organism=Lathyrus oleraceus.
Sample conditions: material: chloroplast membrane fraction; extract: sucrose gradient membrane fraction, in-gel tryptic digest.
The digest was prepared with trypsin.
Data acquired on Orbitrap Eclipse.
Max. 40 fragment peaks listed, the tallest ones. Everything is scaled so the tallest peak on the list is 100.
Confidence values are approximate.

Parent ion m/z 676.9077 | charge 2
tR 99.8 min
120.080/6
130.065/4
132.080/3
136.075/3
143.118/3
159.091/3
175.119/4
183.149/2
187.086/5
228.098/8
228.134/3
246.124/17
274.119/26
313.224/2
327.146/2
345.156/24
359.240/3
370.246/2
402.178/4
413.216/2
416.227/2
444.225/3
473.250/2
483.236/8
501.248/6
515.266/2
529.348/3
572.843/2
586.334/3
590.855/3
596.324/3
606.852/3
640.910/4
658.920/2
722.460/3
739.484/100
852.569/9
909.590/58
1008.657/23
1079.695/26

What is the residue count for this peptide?
It contains 13 residues.

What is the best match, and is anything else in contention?
SWAVGIPIGIAIR (confidence 99%)

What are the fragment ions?
imm(W) 159.091 | y1+ 175.119 | internal AVG 228.134 | a2+ 246.124 | b2+ 274.119 | b3-H2O+ 327.146 | b3+ 345.156 | y3+ 359.240 | y7++ 370.246 | a4+ 416.227 | b4+ 444.225 | a5+ 473.250 | b5-H2O+ 483.236 | b5+ 501.248 | y5+ 529.348 | b6-H2O+ 596.324 | y7-NH3+ 722.460 | y7+ 739.484 | y8+ 852.569 | y9+ 909.590 | y10+ 1008.657 | y11+ 1079.695